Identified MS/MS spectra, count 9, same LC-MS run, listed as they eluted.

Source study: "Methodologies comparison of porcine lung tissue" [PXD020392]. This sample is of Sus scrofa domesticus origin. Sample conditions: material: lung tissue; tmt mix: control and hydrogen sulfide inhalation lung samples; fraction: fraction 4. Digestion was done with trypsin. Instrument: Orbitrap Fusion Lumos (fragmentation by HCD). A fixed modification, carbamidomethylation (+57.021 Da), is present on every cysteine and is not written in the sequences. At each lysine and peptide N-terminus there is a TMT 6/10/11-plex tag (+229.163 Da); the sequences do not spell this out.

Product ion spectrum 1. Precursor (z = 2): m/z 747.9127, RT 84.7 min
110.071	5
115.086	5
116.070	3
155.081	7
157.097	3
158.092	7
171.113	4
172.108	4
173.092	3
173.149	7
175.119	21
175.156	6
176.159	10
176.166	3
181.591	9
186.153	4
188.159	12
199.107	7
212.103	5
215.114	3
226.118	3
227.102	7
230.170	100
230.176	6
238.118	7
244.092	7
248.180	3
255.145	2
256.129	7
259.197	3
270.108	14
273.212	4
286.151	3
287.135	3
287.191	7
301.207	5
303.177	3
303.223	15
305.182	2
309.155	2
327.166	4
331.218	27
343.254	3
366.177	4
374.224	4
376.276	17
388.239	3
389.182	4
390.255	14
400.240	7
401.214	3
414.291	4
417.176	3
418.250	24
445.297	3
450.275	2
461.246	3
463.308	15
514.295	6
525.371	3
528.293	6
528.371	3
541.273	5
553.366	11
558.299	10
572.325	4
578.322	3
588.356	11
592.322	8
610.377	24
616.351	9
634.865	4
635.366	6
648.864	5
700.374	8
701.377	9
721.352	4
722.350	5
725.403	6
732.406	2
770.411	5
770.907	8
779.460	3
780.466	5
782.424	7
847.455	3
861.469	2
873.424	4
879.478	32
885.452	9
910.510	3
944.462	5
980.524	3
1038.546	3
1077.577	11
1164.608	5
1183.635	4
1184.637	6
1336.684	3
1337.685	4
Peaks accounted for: whole tag (230.170) | y6 (879.478) | b1 (331.218) | y3 (610.377) | b2 (418.250) | y1 (376.276) | y2 (463.308) | a1 (303.223) | a2 (390.255) | PGD internal (270.108) | a4 (588.356) | y8 (1077.577) | b4 (616.351) | b7 (885.452) | TPG internal (256.129) | y5 (782.424) | b2-H2O (400.240) | TPG-H2O internal (238.118) | y4 (725.403) | y9 (1164.608) | PGDF internal (417.176) | y7 (980.524) | y2-H2O (445.297) | y6-H2O (861.469)
Hits:
1. TSPTPGDFSK [0.99]
Matched intensity: 50%
Observed mass: 1493.811 Da
Probably mixed in: ALRPEEEAGIAGDAAPGTAGR (3+), giving y1 (175.119) | y3 (303.177) | b2 (414.291) | y5 (461.246) | y6 (558.299) | y8 (700.374)

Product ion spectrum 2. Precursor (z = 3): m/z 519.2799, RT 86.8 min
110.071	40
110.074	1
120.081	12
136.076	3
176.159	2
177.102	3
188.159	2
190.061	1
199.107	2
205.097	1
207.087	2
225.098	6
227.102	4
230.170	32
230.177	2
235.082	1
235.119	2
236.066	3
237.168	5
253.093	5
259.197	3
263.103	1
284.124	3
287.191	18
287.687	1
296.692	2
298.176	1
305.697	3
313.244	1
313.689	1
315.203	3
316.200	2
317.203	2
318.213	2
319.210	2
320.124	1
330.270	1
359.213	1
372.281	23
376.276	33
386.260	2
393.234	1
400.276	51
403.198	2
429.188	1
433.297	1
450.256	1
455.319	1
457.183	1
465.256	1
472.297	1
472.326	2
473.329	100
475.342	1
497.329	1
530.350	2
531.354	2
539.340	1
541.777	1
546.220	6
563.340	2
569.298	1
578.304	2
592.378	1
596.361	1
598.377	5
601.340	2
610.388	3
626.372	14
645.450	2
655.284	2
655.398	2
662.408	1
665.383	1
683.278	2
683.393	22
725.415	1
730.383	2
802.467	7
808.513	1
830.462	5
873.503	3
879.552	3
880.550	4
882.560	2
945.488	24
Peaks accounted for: y1 (376.276) | whole tag (230.170) | Imm-Y (136.076) | b3 (601.340) | b4 (730.383) | y3 (596.361) | b2 (472.297) | b1 (359.213) | y2 (539.340)
Hits:
1. ELEEETGYK [0.90]
Matched intensity: 15%
Observed mass: 1554.818 Da
Probably mixed in: GLPEGFDHPK (3+), giving b2 (400.276) | y2 (473.329) | b3 (497.329) | y3 (610.388) | b4 (626.372) | b5 (683.393) | y4 (725.415) | b6 (830.462) | b7 (945.488)

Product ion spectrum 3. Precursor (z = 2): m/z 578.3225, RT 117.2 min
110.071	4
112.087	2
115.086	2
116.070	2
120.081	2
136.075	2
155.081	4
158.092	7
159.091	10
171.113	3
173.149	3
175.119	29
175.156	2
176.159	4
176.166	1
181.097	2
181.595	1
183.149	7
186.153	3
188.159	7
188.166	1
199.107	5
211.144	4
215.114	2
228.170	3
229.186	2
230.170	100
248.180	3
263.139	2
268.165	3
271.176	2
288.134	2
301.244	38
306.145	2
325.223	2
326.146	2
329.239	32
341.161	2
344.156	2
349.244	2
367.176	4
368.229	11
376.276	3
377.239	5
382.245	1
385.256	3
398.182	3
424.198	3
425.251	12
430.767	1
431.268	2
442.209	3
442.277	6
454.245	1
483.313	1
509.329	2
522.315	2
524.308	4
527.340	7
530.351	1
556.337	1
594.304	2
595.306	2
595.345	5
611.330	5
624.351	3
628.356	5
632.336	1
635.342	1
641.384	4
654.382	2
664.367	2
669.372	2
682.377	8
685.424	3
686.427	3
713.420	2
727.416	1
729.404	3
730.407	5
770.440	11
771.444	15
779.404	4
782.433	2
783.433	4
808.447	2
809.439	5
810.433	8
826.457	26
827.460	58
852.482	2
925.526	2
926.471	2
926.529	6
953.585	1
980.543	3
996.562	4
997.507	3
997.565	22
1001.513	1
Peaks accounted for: whole tag (230.170) | y1 (175.119) | b4 (682.377) | y1-NH3 (158.092) | b3 (595.345) | b1 (377.239) | y7 (779.404) | b2 (524.308) | a1 (349.244) | b4-H2O (664.367) | b6 (852.482) | Imm-F (120.081) | y3-NH3 (344.156) | a4 (654.382) | Imm-R-NH3 (112.087) | y6 (632.336)
Hits:
1. FFASIGER [0.90]
Matched intensity: 29%
Observed mass: 1154.630 Da

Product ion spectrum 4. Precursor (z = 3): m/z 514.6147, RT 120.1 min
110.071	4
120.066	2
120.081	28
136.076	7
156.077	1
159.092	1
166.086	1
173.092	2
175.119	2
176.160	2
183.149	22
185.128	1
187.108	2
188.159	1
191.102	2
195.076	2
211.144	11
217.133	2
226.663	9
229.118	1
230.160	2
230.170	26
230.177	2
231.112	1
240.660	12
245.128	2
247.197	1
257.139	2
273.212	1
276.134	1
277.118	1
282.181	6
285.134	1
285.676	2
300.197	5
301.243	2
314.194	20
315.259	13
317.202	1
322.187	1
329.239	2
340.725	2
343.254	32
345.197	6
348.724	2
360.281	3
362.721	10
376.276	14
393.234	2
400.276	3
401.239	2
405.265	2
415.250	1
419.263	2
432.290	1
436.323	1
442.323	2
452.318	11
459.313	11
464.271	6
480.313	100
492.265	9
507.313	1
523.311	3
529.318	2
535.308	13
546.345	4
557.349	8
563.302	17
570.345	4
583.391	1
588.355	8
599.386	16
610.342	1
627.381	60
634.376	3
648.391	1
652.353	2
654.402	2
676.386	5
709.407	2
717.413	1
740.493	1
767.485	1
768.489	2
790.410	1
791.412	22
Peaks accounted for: Imm-F (120.081) | whole tag (230.170) | b5 (791.412) | b3 (563.302) | y1 (376.276) | a3 (535.308) | y2-CH4SO (459.313) | b2 (492.265) | y3-CH4SO (588.355) | a2 (464.271) | b1 (345.197) | b4 (676.386) | y2 (523.311) | y3 (652.353) | a4 (648.391) | a1 (317.202)
Hits:
1. DFALDVEM[Oxidation]K [0.99]
Matched intensity: 28%
Source protein: Fibulin-2 (FBLN2, A0A8D1H447)
Location: 1190-1198
Observed mass: 1540.822 Da

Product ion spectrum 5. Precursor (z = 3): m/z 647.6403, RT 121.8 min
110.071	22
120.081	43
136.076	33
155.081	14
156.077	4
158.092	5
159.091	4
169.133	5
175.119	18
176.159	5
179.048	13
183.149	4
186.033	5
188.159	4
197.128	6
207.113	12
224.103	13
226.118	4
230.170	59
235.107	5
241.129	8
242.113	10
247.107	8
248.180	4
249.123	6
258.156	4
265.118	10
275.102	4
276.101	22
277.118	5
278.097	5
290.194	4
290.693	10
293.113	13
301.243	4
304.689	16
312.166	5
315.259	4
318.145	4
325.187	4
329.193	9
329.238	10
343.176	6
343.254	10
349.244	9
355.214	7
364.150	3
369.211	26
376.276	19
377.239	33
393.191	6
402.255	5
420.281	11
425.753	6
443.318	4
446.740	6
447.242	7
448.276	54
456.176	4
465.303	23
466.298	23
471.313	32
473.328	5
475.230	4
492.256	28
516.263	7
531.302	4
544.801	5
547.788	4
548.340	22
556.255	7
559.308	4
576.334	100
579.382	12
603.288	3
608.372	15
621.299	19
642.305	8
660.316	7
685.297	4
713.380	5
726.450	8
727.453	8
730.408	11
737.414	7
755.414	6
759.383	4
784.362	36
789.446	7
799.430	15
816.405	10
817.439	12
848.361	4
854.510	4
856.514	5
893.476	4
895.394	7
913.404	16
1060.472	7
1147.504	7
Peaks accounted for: b3 (576.334) | whole tag (230.170) | b2 (448.276) | Imm-F (120.081) | y6-CH4SO (784.362) | b1 (377.239) | Imm-Y (136.076) | y4-CH4SO (492.256) | a3 (548.340) | y5-CH4SO (621.299) | y1 (175.119) | y7-CH4SO (913.404) | b6-H2O (799.430) | PGS-H2O internal (224.103) | b6 (817.439) | a2 (420.281) | b5 (730.408) | PGS internal (242.113) | a1 (349.244) | y3-CH4SO (329.193) | y8-CH4SO (1060.472) | y4 (556.255) | y9-CH4SO (1147.504) | a6 (789.446) | y3 (393.191) | y1-NH3 (158.092) | b5-NH3 (713.380) | y6 (848.361) | b3-NH3 (559.308) | y5 (685.297) | y2-CH4SO (258.156) | YEY internal (456.176) | SFE internal (364.150)
Hits:
1. FAQPGSFEYEYAM[Oxidation]R [0.99]
Matched intensity: 52%
Observed mass: 1939.899 Da

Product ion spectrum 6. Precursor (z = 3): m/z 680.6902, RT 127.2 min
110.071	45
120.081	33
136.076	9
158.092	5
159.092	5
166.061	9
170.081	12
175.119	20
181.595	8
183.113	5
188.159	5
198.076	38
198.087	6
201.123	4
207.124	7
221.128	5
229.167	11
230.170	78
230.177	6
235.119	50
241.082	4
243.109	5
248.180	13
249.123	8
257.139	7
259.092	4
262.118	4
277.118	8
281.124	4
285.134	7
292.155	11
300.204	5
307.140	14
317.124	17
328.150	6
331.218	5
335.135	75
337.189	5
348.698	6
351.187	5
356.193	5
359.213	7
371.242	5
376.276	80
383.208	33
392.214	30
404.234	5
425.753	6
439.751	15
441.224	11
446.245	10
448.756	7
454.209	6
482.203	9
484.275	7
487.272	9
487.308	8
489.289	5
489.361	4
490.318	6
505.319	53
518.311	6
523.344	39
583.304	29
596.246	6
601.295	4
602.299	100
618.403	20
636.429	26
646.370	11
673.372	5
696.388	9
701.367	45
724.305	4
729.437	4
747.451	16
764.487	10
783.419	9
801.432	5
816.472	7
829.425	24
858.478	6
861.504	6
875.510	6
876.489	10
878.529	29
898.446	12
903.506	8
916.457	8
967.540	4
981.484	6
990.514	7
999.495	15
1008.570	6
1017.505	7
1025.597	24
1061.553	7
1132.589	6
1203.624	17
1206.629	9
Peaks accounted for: b3 (602.299) | y1 (376.276) | whole tag (230.170) | y2 (505.319) | b4 (701.367) | Imm-F (120.081) | b5 (829.425) | y3 (618.403) | y4 (747.451) | b7-H2O (999.495) | b6-H2O (898.446) | y5 (876.489) | b2 (487.272) | b6 (916.457) | y2-H2O (487.308) | b1 (359.213) | b7 (1017.505) | y5-H2O (858.478) | a1 (331.218) | a4 (673.372) | a5 (801.432) | y4-H2O (729.437)
Hits:
1. EQDVQSTFEEIEK [0.99]
Matched intensity: 37%
Source protein: 3-ketoacyl-[acyl-carrier-protein] reductase beta subunit (CBR4, A0A8D0NNA1)
Location: 60-72
Observed mass: 2039.049 Da

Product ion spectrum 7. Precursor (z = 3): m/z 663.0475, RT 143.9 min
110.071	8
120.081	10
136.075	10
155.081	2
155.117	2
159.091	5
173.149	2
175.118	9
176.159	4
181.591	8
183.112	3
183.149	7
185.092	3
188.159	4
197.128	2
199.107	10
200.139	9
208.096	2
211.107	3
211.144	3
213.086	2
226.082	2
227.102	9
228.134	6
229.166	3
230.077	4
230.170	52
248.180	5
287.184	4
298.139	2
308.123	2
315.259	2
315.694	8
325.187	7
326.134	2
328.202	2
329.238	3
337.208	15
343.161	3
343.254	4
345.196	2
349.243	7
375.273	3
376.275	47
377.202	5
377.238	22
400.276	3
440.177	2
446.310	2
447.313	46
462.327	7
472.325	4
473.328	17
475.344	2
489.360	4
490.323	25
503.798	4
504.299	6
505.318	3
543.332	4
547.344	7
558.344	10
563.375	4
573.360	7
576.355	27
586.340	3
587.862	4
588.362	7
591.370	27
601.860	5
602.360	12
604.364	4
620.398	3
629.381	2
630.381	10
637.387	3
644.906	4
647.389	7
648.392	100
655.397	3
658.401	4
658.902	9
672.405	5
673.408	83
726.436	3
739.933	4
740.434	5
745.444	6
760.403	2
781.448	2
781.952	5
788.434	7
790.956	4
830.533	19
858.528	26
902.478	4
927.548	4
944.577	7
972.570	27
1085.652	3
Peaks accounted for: b4 (648.392) | y4 (673.408) | whole tag (230.170) | y1 (376.275) | y2 (447.313) | y3 (576.355) | b7 (972.570) | b3 (591.370) | b6 (858.528) | b2 (490.323) | b1 (377.238) | a6 (830.533) | y4^2 (337.208) | y3-H2O (558.344) | b4-H2O (630.381) | PE-CO internal (199.107) | Imm-F (120.081) | LN-CO internal (200.139) | PE internal (227.102) | y5 (788.434) | PL-CO internal (183.149) | a1 (349.243) | PLN internal (325.187) | a7 (944.577) | b3-H2O (573.360) | a2 (462.327) | LN internal (228.134) | b5 (745.444) | y6 (902.478) | ND internal (230.077) | a3 (563.375) | LND internal (343.161) | a4 (620.398) | DP-CO internal (185.092) | y4-H2O (655.397) | PL internal (211.144) | b8 (1085.652) | DP internal (213.086) | GP internal (155.081) | y4-H2O^2 (328.202) | PEA internal (298.139)
Hits:
1. FLTGPLNLNDPEAK [0.99]
Matched intensity: 72%
Observed mass: 1986.121 Da

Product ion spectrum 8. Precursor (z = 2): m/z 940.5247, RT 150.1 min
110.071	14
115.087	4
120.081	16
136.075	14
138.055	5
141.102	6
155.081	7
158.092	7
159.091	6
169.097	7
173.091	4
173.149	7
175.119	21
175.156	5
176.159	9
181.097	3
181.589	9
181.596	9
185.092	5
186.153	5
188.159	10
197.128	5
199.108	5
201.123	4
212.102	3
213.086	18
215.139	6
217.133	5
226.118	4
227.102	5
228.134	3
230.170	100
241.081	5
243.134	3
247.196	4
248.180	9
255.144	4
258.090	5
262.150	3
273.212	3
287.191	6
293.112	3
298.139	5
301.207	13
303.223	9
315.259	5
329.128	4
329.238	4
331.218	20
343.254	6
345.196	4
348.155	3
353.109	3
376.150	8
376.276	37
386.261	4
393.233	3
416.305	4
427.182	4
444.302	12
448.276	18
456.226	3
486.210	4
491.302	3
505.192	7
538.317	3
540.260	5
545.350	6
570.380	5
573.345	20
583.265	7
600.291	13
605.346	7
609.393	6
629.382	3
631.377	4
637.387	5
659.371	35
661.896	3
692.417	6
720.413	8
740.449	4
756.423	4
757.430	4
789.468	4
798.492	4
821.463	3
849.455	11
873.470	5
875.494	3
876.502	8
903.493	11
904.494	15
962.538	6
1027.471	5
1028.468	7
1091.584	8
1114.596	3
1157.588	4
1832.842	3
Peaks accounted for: whole tag (230.170) | y1 (376.276) | b3 (573.345) | b1 (331.218) | Imm-F (120.081) | b2 (444.302) | b5 (849.455) | a1 (303.223) | b4 (720.413) | b7 (1091.584) | y3 (605.346) | a4 (692.417) | b6 (962.538) | a3 (545.350) | a2 (416.305) | y5 (789.468) | a5 (821.463) | y2 (491.302)
Hits:
1. TLEFELEALNDK [0.99]
Matched intensity: 35%
Observed mass: 1879.035 Da

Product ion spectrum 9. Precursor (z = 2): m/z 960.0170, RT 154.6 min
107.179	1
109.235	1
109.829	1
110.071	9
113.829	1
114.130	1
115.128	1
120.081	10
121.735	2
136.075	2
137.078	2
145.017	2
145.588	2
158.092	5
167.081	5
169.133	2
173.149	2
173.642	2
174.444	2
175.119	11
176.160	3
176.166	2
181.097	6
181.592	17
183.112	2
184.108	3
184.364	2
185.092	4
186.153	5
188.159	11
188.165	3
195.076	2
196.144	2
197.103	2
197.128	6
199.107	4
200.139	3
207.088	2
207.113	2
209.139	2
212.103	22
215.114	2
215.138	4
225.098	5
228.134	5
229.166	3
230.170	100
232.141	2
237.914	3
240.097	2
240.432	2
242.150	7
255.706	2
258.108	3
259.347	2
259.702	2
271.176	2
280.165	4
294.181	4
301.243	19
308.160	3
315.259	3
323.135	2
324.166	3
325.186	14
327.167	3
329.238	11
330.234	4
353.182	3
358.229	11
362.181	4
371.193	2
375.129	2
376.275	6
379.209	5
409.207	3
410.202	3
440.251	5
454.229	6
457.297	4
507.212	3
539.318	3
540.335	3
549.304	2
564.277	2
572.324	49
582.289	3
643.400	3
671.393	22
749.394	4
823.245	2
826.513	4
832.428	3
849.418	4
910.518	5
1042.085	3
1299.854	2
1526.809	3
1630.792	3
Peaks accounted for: whole tag (230.170) | a1 (301.243) | b1 (329.238) | y1 (175.119) | Imm-F (120.081) | y1-NH3 (158.092) | b6 (910.518) | y3 (379.209) | y6 (749.394) | y3-NH3 (362.181) | y7-CH4SO (832.428) | b3 (540.335) | y2-NH3 (215.114) | y2 (232.141)
Hits:
1. VPNLEQLM[Oxidation]QLEFGR [0.90]
Matched intensity: 33%
Observed mass: 1918.019 Da